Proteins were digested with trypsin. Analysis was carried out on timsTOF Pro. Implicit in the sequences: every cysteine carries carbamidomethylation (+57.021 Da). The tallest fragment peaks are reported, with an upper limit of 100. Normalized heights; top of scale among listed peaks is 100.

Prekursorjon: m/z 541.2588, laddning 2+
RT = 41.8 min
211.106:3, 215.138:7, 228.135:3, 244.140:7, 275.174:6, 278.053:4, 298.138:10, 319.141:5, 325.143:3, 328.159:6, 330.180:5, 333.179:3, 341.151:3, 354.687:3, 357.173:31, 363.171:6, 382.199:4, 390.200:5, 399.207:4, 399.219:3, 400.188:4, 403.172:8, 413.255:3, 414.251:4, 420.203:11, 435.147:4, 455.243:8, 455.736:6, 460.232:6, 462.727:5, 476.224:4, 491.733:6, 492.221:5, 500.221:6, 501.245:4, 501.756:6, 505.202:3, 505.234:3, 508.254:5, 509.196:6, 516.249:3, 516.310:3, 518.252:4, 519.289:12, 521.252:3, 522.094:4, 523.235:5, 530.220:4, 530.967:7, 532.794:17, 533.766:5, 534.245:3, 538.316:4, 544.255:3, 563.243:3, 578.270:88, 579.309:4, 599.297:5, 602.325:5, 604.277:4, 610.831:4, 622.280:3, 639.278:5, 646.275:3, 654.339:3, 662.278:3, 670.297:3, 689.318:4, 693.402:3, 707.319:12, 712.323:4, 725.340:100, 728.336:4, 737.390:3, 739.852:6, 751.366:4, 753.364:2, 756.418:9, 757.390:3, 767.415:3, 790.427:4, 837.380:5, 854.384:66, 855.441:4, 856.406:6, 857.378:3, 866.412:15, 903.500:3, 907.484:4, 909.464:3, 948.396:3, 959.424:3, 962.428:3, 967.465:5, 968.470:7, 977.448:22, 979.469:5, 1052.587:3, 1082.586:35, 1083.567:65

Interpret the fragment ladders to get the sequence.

A precursor at m/z 541.2588 with charge 2+ means a neutral mass of 1080.503 Da.

Reading from the C-terminal end, the y series starts at water plus a proton (19.018):
y? 420.203: +401.185 = an unread stretch
y? 521.252: +101.049 = T
y? 578.270: +57.018 = G
y? 725.340: +147.070 = F
y? 854.384: +129.044 = E
y? 967.465: +113.081 = L/I
From the last y ion up to MH+: 114.05 = N

b series, reading in from the N-terminus, initial value a proton (1.007):
b2 228.135: +227.128 = possibly A + R, or L/I + N, or Q + V (order not shown)
b3 357.173: +129.038 = E

These steps get as far as NLEFGT{401.185}, leaving the gaps open. I and L are not distinguished.

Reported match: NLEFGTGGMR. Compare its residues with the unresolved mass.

401.185 = GGMR (calculated 401.185)
The peptide's calculated mass is 1080.502 Da.

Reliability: secure
Assignments: y(4) 420.203, y(5) +T 521.252, y(6) +G 578.270, y(7) +F 725.340, y(7)²⁺ 363.171, y(8) +E 854.384, y(9) +L 967.465, b(2) +NL 228.135, b(3) +E 357.173, y(4)-NH3 403.172, y(7)-H2O 707.319, b(2)-NH3 211.106, internal LEF 390.200